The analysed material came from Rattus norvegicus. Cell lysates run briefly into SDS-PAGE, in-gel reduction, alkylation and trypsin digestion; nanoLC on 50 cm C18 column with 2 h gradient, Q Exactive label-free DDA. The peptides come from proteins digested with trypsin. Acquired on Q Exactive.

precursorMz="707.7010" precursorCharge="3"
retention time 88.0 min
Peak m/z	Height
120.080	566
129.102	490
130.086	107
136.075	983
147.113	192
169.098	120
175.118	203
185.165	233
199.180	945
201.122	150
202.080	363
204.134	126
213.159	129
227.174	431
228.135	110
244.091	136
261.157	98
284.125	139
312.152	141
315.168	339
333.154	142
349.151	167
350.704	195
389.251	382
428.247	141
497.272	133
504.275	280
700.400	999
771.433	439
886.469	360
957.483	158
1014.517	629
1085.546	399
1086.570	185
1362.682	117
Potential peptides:
- LLSNLFANYAGADAPVDK[Carbamidomethyl]GK | leaning
Neutral mass: 2120.081 Da
Ion assignments: y1 147.11 | y2 204.13 | y3 389.25 | y4 504.28 | y6 700.40 | y6++ 350.70 | y7 771.43 | y8 886.47 | y9 957.48 | y10 1014.52 | y11 1085.55 | y13 1362.68 | b2 227.17 | b4 428.25 | y1-H2O 129.10 | y1-NH3 130.09 | a2 199.18 | internal AP 169.10 | internal LS 201.12 | internal SN 202.08 | internal NL 228.14 | internal GAD 244.09 | internal DAP 284.13 | internal LSN 315.17 | internal FAN 333.15 | internal ANY 349.15 | internal PVDK[Carbamidomethyl] 497.27 | F immonium 120.08 | Y immonium 136.08